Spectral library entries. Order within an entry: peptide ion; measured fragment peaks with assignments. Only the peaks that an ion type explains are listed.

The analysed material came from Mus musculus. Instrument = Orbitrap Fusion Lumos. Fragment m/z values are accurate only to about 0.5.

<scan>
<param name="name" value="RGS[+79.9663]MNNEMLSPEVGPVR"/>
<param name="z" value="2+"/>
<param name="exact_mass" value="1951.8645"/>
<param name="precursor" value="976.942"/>
<mz>129.1 157.0 175.1 197.1 214.1 283.2 354.2 371.3 411.2 414.2 428.1 527.4 736.4 753.4 771.4 840.5 928.2 953.6 1084.6 1085.6 1102.5 1328.6 1329.6</mz>
<I>6 5 14 6 6 7 7 4 8 5 9 13 4 7 4 6 100 4 7 6 6 5 4</I>
<label>"a1" "y1-18" "y1" "b2-17" "b2" "b3-98" "y3-17" "y3" "y4-17" "b4-98" "y4" "y5" "y7-17" "y7" "b7-98" "y8" "prec-98^2" "y9" "y10" "y10+i" "b10-98" "b12-98" "b12-98+i"</label>
</scan>
Conf.: high, 98%